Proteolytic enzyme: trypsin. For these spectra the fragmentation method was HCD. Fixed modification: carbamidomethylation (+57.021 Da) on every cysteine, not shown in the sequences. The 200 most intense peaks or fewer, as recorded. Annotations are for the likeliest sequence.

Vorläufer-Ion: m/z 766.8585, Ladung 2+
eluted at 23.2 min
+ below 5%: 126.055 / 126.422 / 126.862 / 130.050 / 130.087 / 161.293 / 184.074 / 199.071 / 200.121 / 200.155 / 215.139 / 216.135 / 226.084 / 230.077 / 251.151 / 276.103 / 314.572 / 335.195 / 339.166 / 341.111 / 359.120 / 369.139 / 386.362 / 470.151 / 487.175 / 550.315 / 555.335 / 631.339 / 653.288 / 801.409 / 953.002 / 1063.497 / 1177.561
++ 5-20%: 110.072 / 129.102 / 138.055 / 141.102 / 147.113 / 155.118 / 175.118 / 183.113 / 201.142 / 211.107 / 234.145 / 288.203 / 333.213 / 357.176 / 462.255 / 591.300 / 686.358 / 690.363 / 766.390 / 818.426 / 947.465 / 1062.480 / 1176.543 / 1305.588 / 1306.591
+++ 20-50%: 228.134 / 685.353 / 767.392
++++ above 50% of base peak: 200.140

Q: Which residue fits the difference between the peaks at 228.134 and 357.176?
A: The observed gap, 129.042, agrees with the residue mass of glutamate (E), 129.043.

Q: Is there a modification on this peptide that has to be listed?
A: No.

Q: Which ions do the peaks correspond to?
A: {"129.102": "y1-H2O", "130.087": "y1-NH3", "147.113": "y1", "200.140": "a2", "201.142": "a2 M+1", "211.107": "b2-NH3", "216.135": "y2-H2O", "228.134": "b2", "230.077": "int. ND", "234.145": "y2", "333.213": "y3", "339.166": "b3-H2O", "341.111": "int. END-H2O", "357.176": "b3", "359.120": "int. END", "462.255": "y4", "487.175": "int. NDEQ", "591.300": "y5", "653.288": "y11++", "690.363": "y6", "801.409": "y7-NH3", "818.426": "y7", "947.465": "y8", "1062.480": "y9", "1176.543": "y10", "1305.588": "y11", "1306.591": "y11 M+1"}

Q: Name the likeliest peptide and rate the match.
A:
1. NIENDEQVEEVSK 99%

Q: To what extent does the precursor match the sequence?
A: The calculated m/z equals 766.8574; accordingly, the error equals +1.5 ppm.

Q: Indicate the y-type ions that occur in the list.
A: y1, y2, y3, y4, y5, y6, y7, y8, y9, y10 and y11.

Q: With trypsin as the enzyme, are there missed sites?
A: No missed sites.

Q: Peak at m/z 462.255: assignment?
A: The peak at m/z 462.255 belongs to y4, i.e. the last 4 residues (EVSK), charge 1+.